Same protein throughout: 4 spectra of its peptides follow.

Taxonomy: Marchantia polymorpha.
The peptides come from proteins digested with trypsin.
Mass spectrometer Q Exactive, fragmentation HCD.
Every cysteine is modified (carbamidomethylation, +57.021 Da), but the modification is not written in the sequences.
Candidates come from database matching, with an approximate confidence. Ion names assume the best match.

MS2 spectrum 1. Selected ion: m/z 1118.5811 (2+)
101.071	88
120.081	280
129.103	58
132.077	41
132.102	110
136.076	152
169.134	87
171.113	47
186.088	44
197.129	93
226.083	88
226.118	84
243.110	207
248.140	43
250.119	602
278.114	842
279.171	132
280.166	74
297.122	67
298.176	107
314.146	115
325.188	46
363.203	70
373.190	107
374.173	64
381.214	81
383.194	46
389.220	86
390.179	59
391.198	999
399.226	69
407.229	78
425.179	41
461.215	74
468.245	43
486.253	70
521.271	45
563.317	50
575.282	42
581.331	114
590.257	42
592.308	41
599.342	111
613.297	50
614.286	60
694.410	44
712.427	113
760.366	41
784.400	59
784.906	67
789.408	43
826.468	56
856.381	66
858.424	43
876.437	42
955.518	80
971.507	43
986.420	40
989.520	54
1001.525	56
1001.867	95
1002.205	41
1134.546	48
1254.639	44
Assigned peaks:
132.102	y1 +L
279.171	y2 +F
407.229	y3 +Q
521.271	y4 +N
592.308	y5 +A
1134.546	y10
278.114	b2 +NY
391.198	b3 +I
789.408	b7
876.437	b8 +S
989.520	b9 +L
389.220	y3-H2O
575.282	y5-NH3
373.190	b3-H2O
374.173	b3-NH3
858.424	b8-H2O
971.507	b9-H2O
250.119	a2
363.203	a3
169.134	int(PV-CO)
171.113	int(GL)
186.088	int(AN)
197.129	int(PV)
243.110	int(NQ)
280.166	int(PVT-H2O)
298.176	int(PVT)
314.146	int(ANQ)
390.179	int(NQF)
399.226	int(PVTT)
461.215	int(ANQF)
486.253	int(PVTTS)
599.342	int(PVTTSL)
101.071	Imm-Q
120.081	Imm-F
136.076	Imm-Y
Peptide: NYIPVTTSLINEGLEANQFL, probability 99%

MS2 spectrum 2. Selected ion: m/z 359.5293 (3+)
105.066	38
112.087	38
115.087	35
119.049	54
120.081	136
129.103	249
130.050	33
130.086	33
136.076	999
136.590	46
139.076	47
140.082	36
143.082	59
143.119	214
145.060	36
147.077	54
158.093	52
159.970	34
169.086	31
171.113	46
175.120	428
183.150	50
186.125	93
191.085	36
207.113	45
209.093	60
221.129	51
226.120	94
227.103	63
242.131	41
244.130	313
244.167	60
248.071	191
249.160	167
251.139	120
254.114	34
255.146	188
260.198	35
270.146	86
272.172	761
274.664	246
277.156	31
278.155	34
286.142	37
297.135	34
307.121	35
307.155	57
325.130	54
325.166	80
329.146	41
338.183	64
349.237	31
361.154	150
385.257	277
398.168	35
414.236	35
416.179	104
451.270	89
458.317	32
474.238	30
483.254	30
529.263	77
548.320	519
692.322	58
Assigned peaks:
175.120	y1 +R
272.172	y2 +P
136.590	y2^2
385.257	y3 +L
548.320	y4 +Y
274.664	y4^2
244.130	b2 +DK
416.179	b4 +N[+0.9840]G
529.263	b5 +I
692.322	b6 +Y
158.093	y1-NH3
255.146	y2-NH3
226.120	b2-H2O
227.103	b2-NH3
398.168	b4-H2O
143.119	int(GI-CO)
171.113	int(GI)
249.160	int(IY-CO)
277.156	int(IY)
286.142	int(N[+0.9840]GI)
414.236	int(KN[+0.9840]GI)
112.087	Imm-R-NH3
136.076	Imm-Y
Peptide: DKN[+0.9840]GIYLPR, probability 95%

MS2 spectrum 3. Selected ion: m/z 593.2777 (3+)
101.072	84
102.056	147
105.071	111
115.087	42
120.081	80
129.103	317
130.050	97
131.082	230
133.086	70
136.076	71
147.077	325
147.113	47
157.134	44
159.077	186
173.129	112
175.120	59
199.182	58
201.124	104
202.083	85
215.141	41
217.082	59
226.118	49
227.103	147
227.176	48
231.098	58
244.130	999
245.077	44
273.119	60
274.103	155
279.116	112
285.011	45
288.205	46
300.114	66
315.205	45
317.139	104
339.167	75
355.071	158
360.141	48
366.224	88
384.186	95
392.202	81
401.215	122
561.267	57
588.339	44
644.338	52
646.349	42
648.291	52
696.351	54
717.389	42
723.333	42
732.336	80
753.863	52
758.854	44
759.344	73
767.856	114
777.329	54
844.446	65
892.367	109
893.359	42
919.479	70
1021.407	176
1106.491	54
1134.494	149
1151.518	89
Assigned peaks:
147.077	y1 +Q
244.130	y2 +P
644.338	y6
317.139	b2 +CR
561.267	b4 +PF
648.291	b5 +S
777.329	b6 +E
892.367	b7 +D
1021.407	b8 +E
1134.494	b9 +L
732.336	b12^2 +KSN
767.856	b13^2 +A
130.050	y1-NH3
226.118	y2-H2O
227.103	y2-NH3
300.114	b2-NH3
723.333	b12-H2O^2
758.854	b13-H2O^2
759.344	b13-NH3^2
1106.491	a9
202.083	int(SN)
217.082	int(SE)
245.077	int(ED)
273.119	int(SNA)
401.215	int(KSNA)
101.072	Imm-Q
102.056	Imm-E
120.081	Imm-F
Peptide: CRPFSEDELKSNAPQ, probability 99%

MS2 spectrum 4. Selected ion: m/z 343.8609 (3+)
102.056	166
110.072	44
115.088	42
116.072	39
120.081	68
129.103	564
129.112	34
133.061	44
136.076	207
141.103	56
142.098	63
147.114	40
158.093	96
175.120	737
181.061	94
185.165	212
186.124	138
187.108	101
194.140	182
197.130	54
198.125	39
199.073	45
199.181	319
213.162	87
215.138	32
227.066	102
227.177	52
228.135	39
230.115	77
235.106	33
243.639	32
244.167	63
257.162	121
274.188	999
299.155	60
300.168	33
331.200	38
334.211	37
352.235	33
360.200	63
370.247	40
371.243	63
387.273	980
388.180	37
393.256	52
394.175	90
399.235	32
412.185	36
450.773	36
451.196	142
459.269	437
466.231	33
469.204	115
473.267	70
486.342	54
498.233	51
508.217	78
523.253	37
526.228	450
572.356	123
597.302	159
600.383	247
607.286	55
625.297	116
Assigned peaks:
175.120	y1 +R
274.188	y2 +V
387.273	y3 +L
194.140	y3^2
486.342	y4 +V
600.383	y6 +GG
393.256	y8^2 +GK
450.773	y9^2 +D
158.093	y1-NH3
257.162	y2-NH3
370.247	y3-NH3
227.066	b2-H2O
412.185	b4-H2O
469.204	b5-H2O
235.106	b5-H2O^2
526.228	b6-H2O
625.297	b7-H2O
102.056	a1
185.165	int(VL-CO)
186.124	int(GK)
213.162	int(VL)
300.168	int(GKGG)
Peptide: EDGKGGVLVR, probability 99%

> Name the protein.
Kinesin motor domain-containing protein (AXG93_4413s1040, A0A176W369).

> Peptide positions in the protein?
CRPFSEDELKSNAPQ (21-35), EDGKGGVLVR (186-195), DKNGIYLPR (392-400), NYIPVTTSLINEGLEANQFL (845-864).

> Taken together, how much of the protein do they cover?
The protein has 1016 residues and they cover 54 of them (5%).